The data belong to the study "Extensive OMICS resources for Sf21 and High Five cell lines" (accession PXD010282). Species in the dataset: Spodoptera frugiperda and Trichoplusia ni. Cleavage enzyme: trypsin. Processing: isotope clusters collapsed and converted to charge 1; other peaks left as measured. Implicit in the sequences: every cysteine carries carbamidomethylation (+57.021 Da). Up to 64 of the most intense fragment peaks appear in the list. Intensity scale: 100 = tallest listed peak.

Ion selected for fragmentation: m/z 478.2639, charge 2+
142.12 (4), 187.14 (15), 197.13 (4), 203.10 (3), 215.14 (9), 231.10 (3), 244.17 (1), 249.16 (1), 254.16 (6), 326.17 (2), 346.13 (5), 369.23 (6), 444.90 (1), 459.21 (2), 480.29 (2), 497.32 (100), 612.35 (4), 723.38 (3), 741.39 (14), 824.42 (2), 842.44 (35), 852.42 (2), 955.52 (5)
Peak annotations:
  244.17 y2
  497.32 y4
  249.16 y4^2+
  612.35 y5
  741.39 y6
  842.44 y7
  215.14 b2
  459.21 b4
  480.29 y4-NH3
  723.38 y6-H2O
  824.42 y7-H2O
  197.13 b2-H2O
  326.17 b3-H2O
  187.14 a2
  955.52 p
  203.10 int(TE-CO)
  231.10 int(TE)
  254.16 int(PR)
  346.13 int(TED)
Shortlist:
* ITEDPRPK 0.99
Modifications: none
Theoretical neutral mass: 954.5134 Da
Share of listed intensity explained: 94%
Residues the ladder does not order: P5-R6, P7-K8